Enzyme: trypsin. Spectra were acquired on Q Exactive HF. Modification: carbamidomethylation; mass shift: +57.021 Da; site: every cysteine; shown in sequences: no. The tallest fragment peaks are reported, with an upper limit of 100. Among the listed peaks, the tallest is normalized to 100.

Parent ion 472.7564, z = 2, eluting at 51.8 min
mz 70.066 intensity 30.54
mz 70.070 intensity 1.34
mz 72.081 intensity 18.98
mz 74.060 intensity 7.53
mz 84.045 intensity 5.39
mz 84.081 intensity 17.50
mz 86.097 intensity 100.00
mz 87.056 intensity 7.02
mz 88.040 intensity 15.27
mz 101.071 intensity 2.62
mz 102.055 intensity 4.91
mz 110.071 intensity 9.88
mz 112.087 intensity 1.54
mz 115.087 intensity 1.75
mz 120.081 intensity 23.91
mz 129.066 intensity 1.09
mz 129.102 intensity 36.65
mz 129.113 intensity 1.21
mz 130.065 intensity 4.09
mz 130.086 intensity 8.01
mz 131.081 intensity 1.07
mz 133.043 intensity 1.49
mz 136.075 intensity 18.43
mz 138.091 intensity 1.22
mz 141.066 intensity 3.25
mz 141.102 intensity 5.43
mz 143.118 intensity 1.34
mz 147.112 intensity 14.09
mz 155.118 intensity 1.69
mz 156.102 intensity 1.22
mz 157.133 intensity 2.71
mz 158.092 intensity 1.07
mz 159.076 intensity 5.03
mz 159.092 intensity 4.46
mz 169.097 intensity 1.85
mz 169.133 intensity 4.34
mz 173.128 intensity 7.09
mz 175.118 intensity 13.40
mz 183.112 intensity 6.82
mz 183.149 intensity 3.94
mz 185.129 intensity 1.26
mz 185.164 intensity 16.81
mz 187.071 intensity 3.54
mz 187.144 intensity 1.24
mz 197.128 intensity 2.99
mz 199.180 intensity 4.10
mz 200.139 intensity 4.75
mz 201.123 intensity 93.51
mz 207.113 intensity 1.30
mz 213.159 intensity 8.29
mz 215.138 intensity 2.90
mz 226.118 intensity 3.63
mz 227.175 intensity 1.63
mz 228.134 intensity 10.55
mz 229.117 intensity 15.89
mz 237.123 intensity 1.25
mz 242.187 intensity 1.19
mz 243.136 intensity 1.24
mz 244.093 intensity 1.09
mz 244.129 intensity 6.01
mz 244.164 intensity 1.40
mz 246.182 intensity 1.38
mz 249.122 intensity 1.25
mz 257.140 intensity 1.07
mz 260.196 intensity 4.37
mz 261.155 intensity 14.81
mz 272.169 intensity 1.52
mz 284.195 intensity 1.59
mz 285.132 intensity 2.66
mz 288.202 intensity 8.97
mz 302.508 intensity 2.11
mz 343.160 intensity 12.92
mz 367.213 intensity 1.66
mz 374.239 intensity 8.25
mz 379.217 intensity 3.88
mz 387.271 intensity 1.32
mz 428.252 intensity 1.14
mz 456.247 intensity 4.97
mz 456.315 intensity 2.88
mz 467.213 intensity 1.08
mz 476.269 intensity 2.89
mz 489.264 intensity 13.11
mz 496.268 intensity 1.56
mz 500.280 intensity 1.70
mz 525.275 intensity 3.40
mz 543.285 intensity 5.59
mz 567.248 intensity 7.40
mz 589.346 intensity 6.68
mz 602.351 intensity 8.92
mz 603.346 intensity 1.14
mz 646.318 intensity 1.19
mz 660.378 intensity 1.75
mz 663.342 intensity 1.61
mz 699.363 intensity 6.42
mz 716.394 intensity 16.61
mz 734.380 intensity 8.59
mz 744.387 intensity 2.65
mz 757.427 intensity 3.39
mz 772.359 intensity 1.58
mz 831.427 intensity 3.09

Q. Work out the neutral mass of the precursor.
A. Using (m/z − 1.00728) × 2, the mass is 943.498 Da.

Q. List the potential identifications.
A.
#1 DLNLDINK (prob. 99%)

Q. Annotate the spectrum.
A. 147.112: y(1), 261.155: y(2), 374.239: y(3), 489.264: y(4), 602.351: y(5), 716.394: y(6), 229.117: b(2), 343.160: b(3), 456.247: b(4), 129.102: y(1)-H2O, 130.086: y(1)-NH3, 244.129: y(2)-NH3, 699.363: y(6)-NH3, 88.040: a(1), 201.123: a(2), 428.252: a(4), 200.139: int LN-CO, 228.134: int LN, 84.081: immonium K-NH3, 86.097: immonium L/I, 87.056: immonium N

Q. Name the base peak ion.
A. The annotation at m/z 86.097 is immonium L/I, which stands for the immonium ion of leucine or isoleucine.

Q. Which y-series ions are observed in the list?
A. y1, y2, y3, y4, y5 and y6.

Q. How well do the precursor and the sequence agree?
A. Error in ppm: +0.8 (calculated m/z 472.7560).

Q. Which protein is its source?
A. Uncharacterized protein (100115937, A0A7M7GG25), residues 335 to 342.